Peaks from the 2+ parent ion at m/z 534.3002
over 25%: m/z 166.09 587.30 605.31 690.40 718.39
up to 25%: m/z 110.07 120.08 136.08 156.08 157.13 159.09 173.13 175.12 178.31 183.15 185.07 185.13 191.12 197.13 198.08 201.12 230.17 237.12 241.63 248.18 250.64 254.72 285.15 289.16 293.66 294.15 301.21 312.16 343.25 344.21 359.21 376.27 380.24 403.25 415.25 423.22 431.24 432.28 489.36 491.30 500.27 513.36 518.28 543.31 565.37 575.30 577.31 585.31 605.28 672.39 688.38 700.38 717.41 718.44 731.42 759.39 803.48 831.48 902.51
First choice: (+229.16)-NSSSIIAF (99%)
Molecular formula: C45[13C]4H79N10[15N]O15; Intensity explained: 83%; Bond coverage: 7 of 7; Precursor neutral mass: 1066.586 Da
Annotation: 605.31 b4 | 718.39 b5 | 690.40 a5 | 587.30 b4-H2O | 166.09 y1 | 700.38 b5-H2O | 237.12 y2 | 577.31 a4 | 831.48 b6 | 518.28 b3 | 230.17 whole tag | 120.08 imm(F) | 344.21 b1 | 431.24 b2 | 185.13 IA internal | 500.27 b3-H2O | 157.13 IA-CO internal | 803.48 a6 | 403.25 a2 | 902.51 b7 | 201.12 SI internal | 173.13 SI-CO internal

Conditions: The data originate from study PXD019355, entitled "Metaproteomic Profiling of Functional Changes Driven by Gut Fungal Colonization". This one is from Mus musculus. Gnotobiotic mice were colonized with a bacterial consortium, a fungal consortium, both, or kept germ-free to study how gut fungi change the host proteome. Jejunal tissue was analysed with TMT 6-plex labelling, with several samples mixed in each run. Conditions of this sample: material: jejunal tissue. The digestion used trypsin. The instrument was Orbitrap Fusion Lumos, and the fragmentation method was HCD.